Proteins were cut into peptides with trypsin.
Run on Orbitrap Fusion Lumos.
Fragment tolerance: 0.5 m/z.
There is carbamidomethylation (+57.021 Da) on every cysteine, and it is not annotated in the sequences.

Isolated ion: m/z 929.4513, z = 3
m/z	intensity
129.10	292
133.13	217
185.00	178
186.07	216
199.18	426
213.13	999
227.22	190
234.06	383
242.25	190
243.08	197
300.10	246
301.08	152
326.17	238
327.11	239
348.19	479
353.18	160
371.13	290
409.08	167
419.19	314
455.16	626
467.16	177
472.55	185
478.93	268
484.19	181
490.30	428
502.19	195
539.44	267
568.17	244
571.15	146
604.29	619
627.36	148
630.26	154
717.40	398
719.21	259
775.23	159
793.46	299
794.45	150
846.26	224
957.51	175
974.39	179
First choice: LLCDKYYMASPDLEIQEINAANSK, probability 0.99
Precursor error: +0.6 ppm; Share of listed intensity explained: 46%; Cleavages seen: 12 of 23; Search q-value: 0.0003; Precursor neutral mass: 2785.332 Da; Order not shown by the fragments: C3-D4, M8-I15, Q16-E17, S23-K24
Explained peaks: 129.10 -> y1-H2O, 199.18 -> a2, 227.22 -> b2, 234.06 -> y2, 348.19 -> y3, 419.19 -> y4, 478.93 -> b7^2, 484.19 -> b4-H2O, 490.30 -> y5, 502.19 -> b4, 604.29 -> y6, 630.26 -> b5, 717.40 -> y7, 793.46 -> b6, 794.45 -> b6 isotope, 957.51 -> y9-NH3, 974.39 -> y9